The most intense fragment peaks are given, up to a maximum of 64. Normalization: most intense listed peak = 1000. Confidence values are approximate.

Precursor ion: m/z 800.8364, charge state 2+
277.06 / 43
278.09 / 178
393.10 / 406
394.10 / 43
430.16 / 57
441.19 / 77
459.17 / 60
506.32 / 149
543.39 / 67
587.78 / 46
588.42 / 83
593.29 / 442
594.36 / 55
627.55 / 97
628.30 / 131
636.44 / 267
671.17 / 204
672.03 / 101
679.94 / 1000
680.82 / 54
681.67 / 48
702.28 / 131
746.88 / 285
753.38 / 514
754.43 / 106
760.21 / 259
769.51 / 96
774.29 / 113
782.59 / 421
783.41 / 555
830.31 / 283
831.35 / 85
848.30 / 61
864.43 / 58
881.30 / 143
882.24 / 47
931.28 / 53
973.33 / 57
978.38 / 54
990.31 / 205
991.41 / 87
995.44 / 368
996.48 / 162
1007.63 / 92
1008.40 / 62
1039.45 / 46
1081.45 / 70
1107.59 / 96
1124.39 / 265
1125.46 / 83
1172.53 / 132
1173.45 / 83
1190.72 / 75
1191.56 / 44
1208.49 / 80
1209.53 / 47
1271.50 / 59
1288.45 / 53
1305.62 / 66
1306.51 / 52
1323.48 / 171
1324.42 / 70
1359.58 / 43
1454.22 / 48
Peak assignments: 278.09 is y2 +MK; 393.10 is y3 +D; 506.32 is y4 +L; 593.29 is y5 +S; 753.38 is y6 +C[Carbamidomethyl]; 881.30 is y7 +Q; 441.19 is y7^2+; 995.44 is y8 +N; 1124.39 is y9 +E; 1271.50 is y10 +M[Oxidation]; 636.44 is y10^2+; 679.94 is y11^2+ +S; 848.30 is b7; 1208.49 is b10 +C[Carbamidomethyl]SL; 1323.48 is b11 +D; 864.43 is y7-NH3; 978.38 is y8-NH3; 459.17 is b4-H2O; 702.28 is b6-H2O; 830.31 is b7-H2O; 990.31 is b8-H2O; 1305.62 is b11-H2O; 394.10 is y3 13C; 594.36 is y5 13C; 754.43 is y6 13C; 831.35 is b7-H2O 13C; 882.24 is y7 13C; 991.41 is b8-H2O 13C; 996.48 is y8 13C; 1125.46 is y9 13C; 1209.53 is b10 13C; 1324.42 is b11 13C
Peptide call: ELSM[Oxidation]ENQC[Carbamidomethyl]SLDMK [0.99]
Modifications: oxidation on M4 and carbamidomethylation on C8
Monoisotopic mass: 1599.6579 Da
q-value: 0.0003
From protein: Roquin-1 (RC3H1, Q5TC82)
Location: 1042-1054
Neutral mass: 1599.658 Da

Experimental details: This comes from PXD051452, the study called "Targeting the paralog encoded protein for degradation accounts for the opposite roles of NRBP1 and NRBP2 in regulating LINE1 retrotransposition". The sample is from Homo sapiens. Sample details: strain: MCF-7; material: cells; extract: immunoprecipitate, in-gel trypsin digest. Proteins were proteolysed with trypsin. Expect fragment mass errors of up to 0.5 m/z.